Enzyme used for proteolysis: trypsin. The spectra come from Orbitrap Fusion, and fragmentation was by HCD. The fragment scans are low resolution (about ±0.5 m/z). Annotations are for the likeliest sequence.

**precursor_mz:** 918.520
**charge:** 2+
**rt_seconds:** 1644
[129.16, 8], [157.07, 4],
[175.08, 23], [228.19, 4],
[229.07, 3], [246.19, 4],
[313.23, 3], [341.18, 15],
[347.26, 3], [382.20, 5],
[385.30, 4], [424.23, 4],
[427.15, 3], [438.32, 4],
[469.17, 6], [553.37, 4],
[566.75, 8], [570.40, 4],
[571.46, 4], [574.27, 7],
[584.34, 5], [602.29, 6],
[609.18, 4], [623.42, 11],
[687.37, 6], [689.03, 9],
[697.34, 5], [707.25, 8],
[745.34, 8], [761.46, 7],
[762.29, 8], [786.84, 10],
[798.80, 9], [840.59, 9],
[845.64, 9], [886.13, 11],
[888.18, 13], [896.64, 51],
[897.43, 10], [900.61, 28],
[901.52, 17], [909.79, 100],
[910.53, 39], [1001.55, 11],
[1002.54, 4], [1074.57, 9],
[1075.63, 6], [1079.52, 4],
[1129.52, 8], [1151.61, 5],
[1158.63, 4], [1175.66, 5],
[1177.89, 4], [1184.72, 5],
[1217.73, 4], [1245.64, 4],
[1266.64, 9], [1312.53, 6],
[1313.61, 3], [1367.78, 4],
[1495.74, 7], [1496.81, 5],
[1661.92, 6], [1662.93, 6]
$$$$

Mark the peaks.
175.08,y1 +R
246.19,y2 +A
347.26,y3 +T
900.61,y8
1001.55,y9 +T
1129.52,y10 +Q
1266.64,y11 +H
1367.78,y12 +T
1495.74,y13 +Q
341.18,b3 +ALR
469.17,b4 +Q
570.40,b5 +T
707.25,b6 +H
566.75,b10^2
1245.64,b11 +I
623.42,b11^2
689.03,b12^2 +M
745.34,b13^2 +L
1661.92,b15 +TA
228.19,y2-18
574.27,y5-17
687.37,y6-17
553.37,b5-17
313.23,a3
1217.73,a11
909.79,p-18^2
901.52,y8+i
1002.54,y9+i
1496.81,y13+i
1662.93,b15+i

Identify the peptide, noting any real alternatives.
ALRQTHQTPVIMLTAR
Chance of being right: 0.99

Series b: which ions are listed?
b3, b4, b5, b6, b10, b11, b12, b13 and b15.

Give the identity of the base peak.
It is p-18^2 at m/z 909.79: the whole peptide after loss of water.

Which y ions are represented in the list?
y1, y2, y3, y8, y9, y10, y11, y12 and y13.